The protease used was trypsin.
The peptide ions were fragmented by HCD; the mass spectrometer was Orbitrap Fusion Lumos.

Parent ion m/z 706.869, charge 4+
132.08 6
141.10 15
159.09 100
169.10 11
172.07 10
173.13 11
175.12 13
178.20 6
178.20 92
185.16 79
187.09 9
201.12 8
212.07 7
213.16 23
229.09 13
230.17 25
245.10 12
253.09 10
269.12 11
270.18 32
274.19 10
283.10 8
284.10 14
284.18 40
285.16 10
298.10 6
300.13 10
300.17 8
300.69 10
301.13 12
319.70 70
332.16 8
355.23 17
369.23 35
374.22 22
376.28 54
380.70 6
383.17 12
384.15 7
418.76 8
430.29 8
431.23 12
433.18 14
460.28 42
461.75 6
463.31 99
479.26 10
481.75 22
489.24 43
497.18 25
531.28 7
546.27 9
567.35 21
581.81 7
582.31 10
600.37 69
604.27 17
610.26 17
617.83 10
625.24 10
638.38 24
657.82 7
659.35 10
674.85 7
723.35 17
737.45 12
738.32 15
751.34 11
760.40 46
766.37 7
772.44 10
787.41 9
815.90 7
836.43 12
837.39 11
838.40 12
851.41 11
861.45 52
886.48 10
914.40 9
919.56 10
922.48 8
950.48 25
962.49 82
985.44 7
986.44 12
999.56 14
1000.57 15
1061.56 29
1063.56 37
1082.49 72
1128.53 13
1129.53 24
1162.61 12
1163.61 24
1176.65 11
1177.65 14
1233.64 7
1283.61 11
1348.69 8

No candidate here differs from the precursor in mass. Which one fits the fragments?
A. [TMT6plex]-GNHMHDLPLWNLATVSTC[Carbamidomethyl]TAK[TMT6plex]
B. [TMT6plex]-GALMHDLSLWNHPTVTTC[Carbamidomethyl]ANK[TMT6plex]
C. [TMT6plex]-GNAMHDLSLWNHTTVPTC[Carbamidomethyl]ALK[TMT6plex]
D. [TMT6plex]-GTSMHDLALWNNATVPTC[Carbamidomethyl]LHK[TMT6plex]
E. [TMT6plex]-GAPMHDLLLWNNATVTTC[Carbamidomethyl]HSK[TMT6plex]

Candidate E: [TMT6plex]-GAPMHDLLLWNNATVTTC[Carbamidomethyl]HSK[TMT6plex].

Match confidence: confident, 99%
Explained peaks: 159.09 -> immonium W, 230.17 -> intact tag, 300.13 -> int. NNA, 300.69 -> y3²⁺, 376.28 -> y1, 380.70 -> y4²⁺, 431.23 -> y5²⁺, 463.31 -> y2, 479.26 -> int. HDLL, 481.75 -> y6²⁺, 531.28 -> y7²⁺, 581.81 -> y8²⁺, 600.37 -> y3, 760.40 -> y4, 787.41 -> b12-H2O²⁺, 815.90 -> y12-NH3²⁺, 861.45 -> y5, 962.49 -> y6, 1061.56 -> y7, 1162.61 -> y8, 1233.64 -> y9